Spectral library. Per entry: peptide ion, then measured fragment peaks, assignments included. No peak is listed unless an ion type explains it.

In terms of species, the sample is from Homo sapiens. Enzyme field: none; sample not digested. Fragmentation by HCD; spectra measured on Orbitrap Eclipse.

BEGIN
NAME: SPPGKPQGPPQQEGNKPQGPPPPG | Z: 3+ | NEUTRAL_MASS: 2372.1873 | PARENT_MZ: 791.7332
M/Z          INTENSITY    label
155.08       14           y2-H2O
157.10       100          a2
173.09       33           y2
185.09       43           b2
226.12       21           internal-PQ
264.13       12           b3-H2O
270.14       97           y3
283.17       17           internal-PGK
367.20       58           y4
464.25       21           y5
467.26       10           b5
521.27       11           y6
527.27       8            b11-H2O++
536.29       9            b11++
693.34       12           b14++
746.37       22           y8
749.39       11           b8
953.97       19           y19++
995.50       10           b20-NH3++
1004.00      14           b20++
1045.54      23           y11
1053.53      16           b11-H2O
1086.53      15           y22-NH3++
1095.05      67           y22++
1174.57      15           y12
END
Chance of being right: 99%

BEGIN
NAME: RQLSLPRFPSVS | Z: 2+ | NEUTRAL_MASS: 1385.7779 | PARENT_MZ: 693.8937
M/Z          INTENSITY    label
120.08       18           imm. F
167.08       5            internal-PS-H2O
185.09       10           internal-PS
205.12       7            y2
266.15       5            internal-PSV-H2O
268.14       6            b2-NH3
284.16       5            internal-PSV
332.16       6            internal-FPS
389.20       12           y4
417.75       4            b7-NH3++
426.26       23           b7++
485.29       6            b4
499.80       6            b8++
536.27       6            y5
570.37       16           a5
581.34       9            b5-NH3
583.32       5            b10-NH3++
591.84       6            b10++
598.37       30           b5
641.38       16           b11++
684.89       29           precursor-H2O++
685.39       100          precursor-NH3++
789.44       14           y7
834.49       27           b7-NH3
902.52       7            y8
981.56       26           b8-NH3
989.53       12           y9
1102.62      15           y10
1213.67      7            y11-NH3
1230.67      21           y11
END
Chance of being right: 99%